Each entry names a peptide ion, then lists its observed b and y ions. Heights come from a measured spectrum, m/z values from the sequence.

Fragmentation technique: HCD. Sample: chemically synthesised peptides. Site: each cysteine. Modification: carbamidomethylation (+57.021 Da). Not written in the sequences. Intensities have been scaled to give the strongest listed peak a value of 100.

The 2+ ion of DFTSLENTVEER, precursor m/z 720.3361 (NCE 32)
175.119 25 y1
263.103 63 b2
304.162 29 y2
364.150 18 b3
433.204 14 y3
451.182 4 b4
532.273 17 y4
564.266 3 b5
633.320 20 y5
693.309 2 b6
747.363 66 y6
876.406 100 y7
989.490 46 y8
1076.522 67 y9
1177.570 36 y10

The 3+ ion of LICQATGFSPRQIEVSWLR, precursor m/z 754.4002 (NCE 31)
175.119 5 y1
227.175 10 b2
387.206 7 b3
561.314 1 y4
586.302 1 b5
642.365 7 y10(2+)
660.383 4 y5
685.881 11 y11(2+)
759.415 7 y12(2+)
787.926 30 y13(2+)
789.425 2 y6
838.449 50 y14(2+)
873.968 66 y15(2+)
937.997 45 y16(2+)
1018.013 100 y17(2+)
1074.555 5 y18(2+)

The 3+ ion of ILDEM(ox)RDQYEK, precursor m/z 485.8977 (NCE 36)
147.113 100 y1
227.175 19 b2
276.155 41 y2
342.202 1 b3
419.706 2 y6(2+)
439.219 27 y3
493.224 22 y7(2+)
557.745 21 y8(2+)
567.277 21 y4
615.259 48 y9(2+)
671.801 47 y10(2+)
682.304 10 y5
838.405 7 y6
985.441 2 y7
1114.483 2 y8
1229.510 2 y9

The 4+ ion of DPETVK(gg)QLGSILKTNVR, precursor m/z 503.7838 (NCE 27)
213.087 12 b2
309.190 4 y5(2+)
342.130 8 b3
365.732 6 y6(2+)
392.695 8 b6(2+)
422.274 5 y7(2+)
443.177 9 b4
465.790 12 y8(2+)
489.278 16 y4
490.963 13 y12(3+)
494.301 100 y9(2+)
513.267 4 b8(2+)
523.986 13 y13(3+)
542.246 6 b5
550.843 60 y10(2+)
557.669 12 y14(3+)
600.683 6 y15(3+)
614.872 29 y11(2+)
617.373 16 y5
730.457 11 y6
735.941 11 y12(2+)

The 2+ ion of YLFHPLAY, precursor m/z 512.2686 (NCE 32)
182.081 100 y1
253.118 25 y2
277.155 12 b2
281.145 2 b4(2+)
366.202 3 y3
386.213 2 b6(2+)
424.223 2 b3
463.255 71 y4
561.282 42 b4
600.314 8 y5
658.335 12 b5
747.382 11 y6
771.419 21 b6
842.456 25 b7
860.466 7 y7

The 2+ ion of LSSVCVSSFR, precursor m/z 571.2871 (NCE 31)
175.119 5 y1
201.123 14 b2
288.155 4 b3
322.187 3 y2
378.179 13 y6(2+)
387.224 1 b4
409.219 8 y3
427.713 5 y7(2+)
471.229 1 y8(2+)
496.251 39 y4
514.745 1 y9(2+)
595.320 35 y5
755.350 100 y6
854.419 24 y7
941.451 50 y8
1028.483 35 y9

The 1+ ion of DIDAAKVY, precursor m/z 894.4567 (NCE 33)
229.118 30 b2
344.145 92 b3
409.245 30 y3
415.182 100 b4
480.282 11 y4
486.219 53 b5
551.319 6 y5
614.314 8 b6
666.346 4 y6
713.383 71 b7

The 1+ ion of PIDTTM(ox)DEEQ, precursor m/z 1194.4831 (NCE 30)
147.076 13 y1
211.144 25 b2
276.119 12 y2
326.171 100 b3
427.219 62 b4
520.189 10 y4
528.266 40 b5
667.224 18 y5
675.302 20 b6
768.272 17 y6
790.329 87 b7
919.371 50 b8
1048.414 48 b9

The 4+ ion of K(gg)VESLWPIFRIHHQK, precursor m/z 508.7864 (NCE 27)
275.171 2 y2
342.214 1 b2
392.565 20 y9(3+)
412.230 3 y3
429.229 3 b6(2+)
454.591 2 y10(3+)
471.256 4 b3
483.275 4 y7(2+)
539.817 6 y8(2+)
549.289 1 y4
558.288 5 b4
588.343 100 y9(2+)
671.372 33 b5
681.383 10 y10(2+)
781.441 2 y12(2+)
857.452 4 b6

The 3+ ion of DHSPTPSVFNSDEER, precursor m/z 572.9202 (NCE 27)
175.119 7 y1
253.093 10 b2
304.162 8 y2
318.143 5 b6(2+)
340.125 14 b3
361.659 8 b7(2+)
375.157 4 y6(2+)
411.193 9 b8(2+)
433.204 14 y3
448.691 18 y7(2+)
484.727 5 b9(2+)
498.225 2 y8(2+)
538.226 34 b5
541.741 1 y9(2+)
548.231 23 y4
585.265 3 b11(2+)
590.267 9 y10(2+)
635.263 65 y5
722.310 39 b7
749.306 100 y6
821.379 59 b8
896.374 75 y7
968.447 10 b9
995.443 7 y8
1082.475 6 y9